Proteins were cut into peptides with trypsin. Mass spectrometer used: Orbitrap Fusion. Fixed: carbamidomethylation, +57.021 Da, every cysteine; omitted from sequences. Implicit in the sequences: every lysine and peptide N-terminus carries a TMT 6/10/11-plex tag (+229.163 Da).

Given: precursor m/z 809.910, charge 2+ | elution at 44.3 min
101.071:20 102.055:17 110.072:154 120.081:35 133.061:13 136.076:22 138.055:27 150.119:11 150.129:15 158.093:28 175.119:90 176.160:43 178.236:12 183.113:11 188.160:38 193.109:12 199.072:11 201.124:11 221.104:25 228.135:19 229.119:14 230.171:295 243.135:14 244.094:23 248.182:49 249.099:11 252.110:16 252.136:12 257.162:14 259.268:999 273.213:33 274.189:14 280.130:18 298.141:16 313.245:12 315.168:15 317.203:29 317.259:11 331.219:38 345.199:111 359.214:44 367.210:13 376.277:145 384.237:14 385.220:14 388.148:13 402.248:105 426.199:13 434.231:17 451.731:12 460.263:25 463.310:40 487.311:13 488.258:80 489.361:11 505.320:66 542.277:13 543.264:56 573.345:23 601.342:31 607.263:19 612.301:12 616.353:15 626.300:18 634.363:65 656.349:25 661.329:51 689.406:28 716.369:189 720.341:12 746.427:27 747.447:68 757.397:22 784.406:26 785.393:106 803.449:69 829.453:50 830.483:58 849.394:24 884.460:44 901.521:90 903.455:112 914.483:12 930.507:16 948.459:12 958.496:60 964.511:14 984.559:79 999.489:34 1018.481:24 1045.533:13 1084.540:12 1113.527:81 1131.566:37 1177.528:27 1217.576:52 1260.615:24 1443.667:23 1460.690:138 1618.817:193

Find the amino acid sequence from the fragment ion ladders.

The neutral mass is 1617.805 Da for the 2+ precursor at m/z 809.910.

y ladder from the C-terminus, baseline water + proton = 19.018:
y1 175.119: +156.101 = R
y2 274.189: +99.070 = V
y3 402.248: +128.059 = Q
y(n) 661.329: +259.081 = a gap that fits C(+57.02) + V, or M + Q (order open)
y(n) 903.455: +242.126 = a gap that fits E + L/I (order open)
y(n) 1018.481: +115.026 = D
y(n) 1131.566: +113.085 = L/I
y(n) 1260.615: +129.049 = E
Step from the final y ion to the whole peptide (MH+): 358.20 = E with the terminal +229.16

Stepping through the b ions from the N-terminus, beginning from a proton (1.007):
b1 359.214: +358.207 = E with the terminal +229.16
b2 488.258: +129.044 = E
b3 601.342: +113.084 = L/I
b4 716.369: +115.027 = D
b5 829.453: +113.084 = L/I
b6 958.496: +129.043 = E
b7 1045.533: +87.037 = S
b9 1217.576: +172.043 = a gap that fits D + G (order open)
The gap from the last b ion to the whole peptide (MH+, less water) is 383.23, which corresponds to a gap (residues unknown)

Combined: EELDLES[172.043 Da]QVR. These steps give only the mass of each gap. Any L could be I.

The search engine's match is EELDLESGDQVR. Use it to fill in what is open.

GD accounts for the 172.043 gap (calc. 172.048).
Its calculated mass is 1617.805 Da, and the precursor gives 1617.805.

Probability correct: 99%
Fragment annotation:
mz,ion
101.07,imm Q
102.06,imm E
158.09,y1-NH3
175.12,y1
230.17,intact tag
257.16,y2-NH3
274.19,y2
331.22,a1
359.21,b1
384.24,y3-H2O
385.22,y3-NH3
388.15,internal SGDQ
402.25,y3
460.26,a2
488.26,b2
573.35,a3
601.34,b3
661.33,y6
716.37,b4
829.45,b5
903.46,y8
930.51,a6
958.50,b6
1018.48,y9
1045.53,b7
1084.54,b8-H2O
1131.57,y10
1217.58,b9
1260.62,y11
1618.82,precursor